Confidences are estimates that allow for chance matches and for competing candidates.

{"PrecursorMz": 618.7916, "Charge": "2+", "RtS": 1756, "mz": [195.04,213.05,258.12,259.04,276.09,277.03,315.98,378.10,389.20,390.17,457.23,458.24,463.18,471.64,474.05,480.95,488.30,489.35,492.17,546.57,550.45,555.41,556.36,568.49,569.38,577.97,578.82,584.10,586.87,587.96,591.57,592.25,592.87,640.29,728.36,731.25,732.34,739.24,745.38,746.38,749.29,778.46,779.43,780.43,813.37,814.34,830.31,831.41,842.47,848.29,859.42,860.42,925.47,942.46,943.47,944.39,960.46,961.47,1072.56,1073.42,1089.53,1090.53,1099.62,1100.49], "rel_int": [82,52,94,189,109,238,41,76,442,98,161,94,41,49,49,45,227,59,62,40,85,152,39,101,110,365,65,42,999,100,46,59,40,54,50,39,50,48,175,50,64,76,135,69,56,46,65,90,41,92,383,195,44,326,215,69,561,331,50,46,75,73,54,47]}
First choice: M(ox)ETNQEVLEK
Confidence: 0.99
Mods: oxidation on M1 | Molecular formula: C50H85N13O21S | Calculated mass: 1235.5704 Da | Intensity explained: 43% | Backbone bonds with an ion: 7 of 9 | From protein: ATP synthase gamma chain (mhp480, Q600H5) | Location: 189-198 | Protein's organism: Mesomycoplasma hyopneumoniae | Residues the ladder does not order: Q5-E6, E9-K10
Marked peaks:
258.12,y2-H2O+
259.04,b2-H2O+
276.09,y2+
277.03,b2+
378.10,b3+
389.20,y3+
390.17,y3+ M+1
474.05,b4-H2O+
488.30,y4+
489.35,y4+ M+1
492.17,b4+
592.25,a5+
728.36,y6-NH3+
731.25,b6-H2O+
745.38,y6+
746.38,y6+ M+1
749.29,b6+
830.31,b7-H2O+
842.47,y7-NH3+
848.29,b7+
859.42,y7+
860.42,y7+ M+1
960.46,y8+
1089.53,y9+

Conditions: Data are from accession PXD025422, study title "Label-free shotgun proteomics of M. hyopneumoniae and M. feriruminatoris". The study covers Mesomycoplasma hyopneumoniae 232 and Mycoplasma feriruminatoris. Whole-proteome label-free shotgun comparison of a slow-growing mycoplasma (M. hyopneumoniae) and a fast-growing one (M. feriruminatoris) to study proteome features linked to growth rate. Cells of each species were grown in their own medium, lysed with urea or SDS buffer, with two biological replicates per condition and species. Sample details: strain: 232; material: cells; medium: Hayflick medium without glucose with 0.5% sodium pyruvate; time: 48 h growth. Digestion of the proteins employed trypsin. Instrument used: LTQ Orbitrap Velos. Fragmentation used: CID. Fragment tolerance: 0.5 m/z.